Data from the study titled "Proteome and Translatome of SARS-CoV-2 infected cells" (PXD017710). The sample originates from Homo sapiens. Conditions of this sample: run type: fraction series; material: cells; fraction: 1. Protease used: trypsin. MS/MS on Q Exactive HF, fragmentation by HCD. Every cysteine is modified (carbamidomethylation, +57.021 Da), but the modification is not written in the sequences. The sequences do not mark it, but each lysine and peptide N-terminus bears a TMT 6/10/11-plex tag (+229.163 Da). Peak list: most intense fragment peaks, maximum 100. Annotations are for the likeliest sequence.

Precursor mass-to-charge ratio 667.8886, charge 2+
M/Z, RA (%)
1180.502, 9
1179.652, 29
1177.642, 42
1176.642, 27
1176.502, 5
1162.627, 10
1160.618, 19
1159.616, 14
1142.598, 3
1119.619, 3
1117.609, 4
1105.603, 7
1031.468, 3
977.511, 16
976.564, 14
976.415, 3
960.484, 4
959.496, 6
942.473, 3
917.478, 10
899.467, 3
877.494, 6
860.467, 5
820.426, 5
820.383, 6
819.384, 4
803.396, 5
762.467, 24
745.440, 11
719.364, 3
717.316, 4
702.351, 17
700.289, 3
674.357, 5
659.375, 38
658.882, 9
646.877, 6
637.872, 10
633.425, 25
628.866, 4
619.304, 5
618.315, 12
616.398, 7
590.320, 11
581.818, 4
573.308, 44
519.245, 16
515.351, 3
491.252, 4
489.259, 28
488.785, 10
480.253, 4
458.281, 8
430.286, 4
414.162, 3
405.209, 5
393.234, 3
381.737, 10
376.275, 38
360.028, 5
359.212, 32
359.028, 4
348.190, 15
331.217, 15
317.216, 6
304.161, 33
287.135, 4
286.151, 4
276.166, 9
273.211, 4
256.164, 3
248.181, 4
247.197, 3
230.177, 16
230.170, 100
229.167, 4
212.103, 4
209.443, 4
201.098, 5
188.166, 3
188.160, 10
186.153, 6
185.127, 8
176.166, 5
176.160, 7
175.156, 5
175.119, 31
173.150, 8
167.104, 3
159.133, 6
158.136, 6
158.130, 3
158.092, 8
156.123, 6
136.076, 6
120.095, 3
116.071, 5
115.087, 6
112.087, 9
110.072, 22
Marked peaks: 112.09 (imm R-NH3), 230.17 (whole tag), 331.22 (a1), 359.21 (b1), 376.28 (y1), 381.74 (y4++), 430.29 (a2), 458.28 (b2), 480.25 (b6++), 488.79 (y6++), 515.35 (y2-NH3), 573.31 (b3), 616.40 (y3-NH3), 633.43 (y3), 658.88 (prec-H2O++), 659.38 (prec-NH3++), 674.36 (a4), 702.35 (b4), 745.44 (y4-NH3), 762.47 (y4), 803.40 (b5), 860.47 (y5-NH3), 877.49 (y5), 942.47 (b6-NH3), 959.50 (b6), 976.56 (y6)
Candidate sequences: {"EVDETRK": "near certain, 99%"}
Bonds covered: 6 of 6; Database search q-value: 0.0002; Organism: Homo sapiens; Neutral mass: 1333.763 Da